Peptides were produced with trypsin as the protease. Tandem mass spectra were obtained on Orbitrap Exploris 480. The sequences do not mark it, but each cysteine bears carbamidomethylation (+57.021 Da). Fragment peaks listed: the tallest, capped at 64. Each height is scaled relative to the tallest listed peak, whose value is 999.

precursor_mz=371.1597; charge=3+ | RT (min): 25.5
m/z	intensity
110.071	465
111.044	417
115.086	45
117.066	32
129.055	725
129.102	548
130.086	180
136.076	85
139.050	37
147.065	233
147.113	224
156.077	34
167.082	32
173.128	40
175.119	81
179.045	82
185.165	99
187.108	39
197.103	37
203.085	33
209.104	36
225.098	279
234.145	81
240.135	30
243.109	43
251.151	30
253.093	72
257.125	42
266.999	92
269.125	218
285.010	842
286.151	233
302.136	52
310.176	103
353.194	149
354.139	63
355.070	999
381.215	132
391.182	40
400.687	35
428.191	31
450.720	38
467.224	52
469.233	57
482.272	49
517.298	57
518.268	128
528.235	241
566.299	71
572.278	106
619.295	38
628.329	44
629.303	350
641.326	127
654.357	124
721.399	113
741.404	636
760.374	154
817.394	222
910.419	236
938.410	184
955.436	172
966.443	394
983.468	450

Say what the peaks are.
147.11 y1 +K, 310.18 y2 +Y, 381.22 y3 +A, 518.27 y4 +H, 760.37 y6 +NQ, 817.39 y7 +G, 129.10 y1-18, 130.09 y1-17, 629.30 y5-17, 400.69 y7-17^2, 110.07 imm H, 136.08 imm Y

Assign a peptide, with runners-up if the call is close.
M[Oxidation]M[Oxidation]GNQHAYK (firm)

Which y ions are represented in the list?
y1, y2, y3, y4, y6 and y7.

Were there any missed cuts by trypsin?
No, none.